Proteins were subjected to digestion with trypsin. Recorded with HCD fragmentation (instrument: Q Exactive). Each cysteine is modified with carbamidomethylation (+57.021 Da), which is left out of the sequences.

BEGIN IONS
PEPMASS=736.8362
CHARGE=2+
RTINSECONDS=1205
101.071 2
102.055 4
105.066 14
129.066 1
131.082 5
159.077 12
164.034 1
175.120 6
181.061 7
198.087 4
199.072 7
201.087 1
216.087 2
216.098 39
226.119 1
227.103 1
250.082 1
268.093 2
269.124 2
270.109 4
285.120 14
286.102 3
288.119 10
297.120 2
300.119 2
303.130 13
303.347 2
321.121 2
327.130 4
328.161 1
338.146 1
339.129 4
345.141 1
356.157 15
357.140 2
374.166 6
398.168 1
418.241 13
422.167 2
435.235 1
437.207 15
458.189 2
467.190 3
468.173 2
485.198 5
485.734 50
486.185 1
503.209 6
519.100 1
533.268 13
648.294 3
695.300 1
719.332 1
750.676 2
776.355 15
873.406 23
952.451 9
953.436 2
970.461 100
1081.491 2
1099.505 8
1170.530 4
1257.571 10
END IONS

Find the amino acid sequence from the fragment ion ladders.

The precursor has m/z 736.8362 and charge 2+, which gives a neutral mass of 1471.658 Da.

y series, C-terminal residue first, counted from water plus a proton (19.018):
y1 175.120: +156.102 = R
y 418.241: +243.121 = a gap that fits D + K, or R + S (order open)
y 533.268: +115.027 = D
y 648.294: +115.026 = D
y 719.332: +71.038 = A
y 776.355: +57.023 = G
y 873.406: +97.051 = P
y 970.461: +97.055 = P
y 1099.505: +129.044 = E
y 1170.530: +71.025 = A
y 1257.571: +87.041 = S
Gap between the last y ion and the whole peptide (MH+): 215.09 = a gap that fits N + T, or Q + S (order open)

We read the b series from the N-terminus, starting from a proton (1.007):
b2 216.098: +215.091 = a gap that fits N + T, or Q + S (order open)
b3 303.130: +87.032 = S
b4 374.166: +71.036 = A
b5 503.209: +129.043 = E

Together the steps give [215.091]SAEPPGADD[243.121]R, with each open stretch written as its mass.

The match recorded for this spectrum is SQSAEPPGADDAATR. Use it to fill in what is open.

- SQ: calculated 215.091, observed 215.091
- AAT: calculated 243.122, observed 243.121
Whole peptide: calculated 1471.654 Da, measured 1471.658.

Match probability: 0.99
Ions assigned: imm Q 101.071, imm E 102.055, internal GA 129.066, internal SA-28 131.082, internal SA 159.077, y1 175.120, b2-18 198.087, b2-17 199.072, internal AE 201.087, b2 216.098, internal PGA 226.119, internal EP 227.103, internal SAE-18 270.109, b3-18 285.120, b3-17 286.102, internal SAE 288.119, b3 303.130, b4-18 356.157, b4-17 357.140, b4 374.166, y4 418.241, y9^2 437.207, b5-18 485.198, y10^2 485.734, b5-17 486.185, b5 503.209, y5 533.268, y6 648.294, y7 719.332, y8 776.355, y9 873.406, y10-18 952.451, y10-17 953.436, y10 970.461, y11-18 1081.491, y11 1099.505, y12 1170.530, y13 1257.571